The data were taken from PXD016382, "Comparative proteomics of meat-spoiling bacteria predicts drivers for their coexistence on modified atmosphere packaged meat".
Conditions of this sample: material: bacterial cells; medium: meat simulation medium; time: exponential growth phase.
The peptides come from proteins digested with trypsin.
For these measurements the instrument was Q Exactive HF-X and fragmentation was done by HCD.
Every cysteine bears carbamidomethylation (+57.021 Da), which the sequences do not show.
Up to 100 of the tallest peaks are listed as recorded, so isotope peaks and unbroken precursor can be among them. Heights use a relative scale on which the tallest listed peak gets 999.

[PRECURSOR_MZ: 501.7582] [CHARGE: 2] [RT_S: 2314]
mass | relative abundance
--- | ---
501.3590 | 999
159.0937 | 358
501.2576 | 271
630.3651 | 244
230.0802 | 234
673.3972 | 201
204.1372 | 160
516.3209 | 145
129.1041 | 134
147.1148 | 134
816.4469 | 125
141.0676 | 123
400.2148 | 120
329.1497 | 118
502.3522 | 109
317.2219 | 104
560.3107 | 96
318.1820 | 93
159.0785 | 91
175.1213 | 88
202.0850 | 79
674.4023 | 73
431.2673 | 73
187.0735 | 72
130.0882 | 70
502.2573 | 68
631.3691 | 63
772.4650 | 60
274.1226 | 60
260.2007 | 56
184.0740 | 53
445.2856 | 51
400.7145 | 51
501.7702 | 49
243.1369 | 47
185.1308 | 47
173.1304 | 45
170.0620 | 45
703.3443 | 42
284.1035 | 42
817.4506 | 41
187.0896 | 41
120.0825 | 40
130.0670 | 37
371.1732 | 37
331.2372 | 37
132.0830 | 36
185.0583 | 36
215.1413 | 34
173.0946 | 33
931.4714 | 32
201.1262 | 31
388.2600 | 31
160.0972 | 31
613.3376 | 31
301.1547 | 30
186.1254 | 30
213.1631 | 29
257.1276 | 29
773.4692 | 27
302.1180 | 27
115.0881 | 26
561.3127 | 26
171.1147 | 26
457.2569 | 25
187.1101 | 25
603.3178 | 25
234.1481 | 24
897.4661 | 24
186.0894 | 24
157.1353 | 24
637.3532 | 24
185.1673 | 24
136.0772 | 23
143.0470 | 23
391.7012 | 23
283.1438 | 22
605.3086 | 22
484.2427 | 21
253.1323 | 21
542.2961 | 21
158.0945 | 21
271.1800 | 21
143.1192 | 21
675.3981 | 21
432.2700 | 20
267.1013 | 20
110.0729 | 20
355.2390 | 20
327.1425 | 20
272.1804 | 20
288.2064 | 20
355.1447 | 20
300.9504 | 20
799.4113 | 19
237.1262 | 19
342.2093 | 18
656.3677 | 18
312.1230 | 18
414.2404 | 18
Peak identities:
  129.1041 y1-H2O
  130.0882 y1-NH3
  147.1148 y1
  159.0785 a2
  159.0937 W immonium
  160.0972 W immonium isotope
  187.0735 b2
  257.1276 internal ANA
  260.2007 y2
  331.2372 y3
  355.1447 b3-H2O
  371.1732 internal NANA
  400.2148 y7-NH3²⁺
  400.7145 y7-NH3²⁺ isotope
  445.2856 y4
  516.3209 y5
  613.3376 y6-NH3
  630.3651 y6
  631.3691 y6 isotope
  799.4113 y7-NH3
  816.4469 y7
  817.4506 y7 isotope
  931.4714 y8
Peptide: ADWNANALK
Match probability: 0.90
PTMs: none
Molecular formula: C44H67N13O14
Monoisotopic mass: 1001.4930 Da
Error: +8.8 ppm
Share of listed intensity explained: 30%
Protein: Putative host cell surface-exposed lipoprotein Ltp-like HTH region domain-containing protein (CKN69_11870, A0A7Z8G3E2)
Location: 140-148
Precursor neutral mass: 1001.502 Da
Order not fixed by the main ion series: none
Further peaks fit a co-eluting peptide: NDVLEINGK, charge 2, m/z 501.27; its peaks: y2 204.1372, b2 230.0802, y3 318.1820, b3 329.1497, y4 431.2673, y5 560.3107, y6 673.3972, y7 772.4650